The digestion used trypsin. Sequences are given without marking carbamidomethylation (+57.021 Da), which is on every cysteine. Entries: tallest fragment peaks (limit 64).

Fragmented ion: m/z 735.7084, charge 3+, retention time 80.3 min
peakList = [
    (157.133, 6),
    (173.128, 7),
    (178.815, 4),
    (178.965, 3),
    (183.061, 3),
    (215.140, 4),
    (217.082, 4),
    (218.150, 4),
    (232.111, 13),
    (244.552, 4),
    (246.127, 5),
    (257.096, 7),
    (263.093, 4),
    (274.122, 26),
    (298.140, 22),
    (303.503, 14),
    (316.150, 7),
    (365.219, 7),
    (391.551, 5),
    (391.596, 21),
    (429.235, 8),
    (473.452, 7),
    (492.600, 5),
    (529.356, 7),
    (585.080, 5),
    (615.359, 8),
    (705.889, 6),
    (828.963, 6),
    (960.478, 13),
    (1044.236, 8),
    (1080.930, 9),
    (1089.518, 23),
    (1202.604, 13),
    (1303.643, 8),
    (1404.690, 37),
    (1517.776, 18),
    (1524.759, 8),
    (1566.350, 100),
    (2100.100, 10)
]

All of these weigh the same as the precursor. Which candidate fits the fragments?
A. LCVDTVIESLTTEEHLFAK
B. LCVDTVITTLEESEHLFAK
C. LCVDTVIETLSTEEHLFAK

B

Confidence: near certain, 99%
Interpreted peaks: y2 218.15, a2 246.13, b2 274.12, int(VDT-H2O) 298.14, int(VDT) 316.15, y3 365.22, int(DTVI) 429.24, y5 615.36, y8 960.48, y9 1089.52, y10 1202.60, y11 1303.64, y12 1404.69, y13 1517.78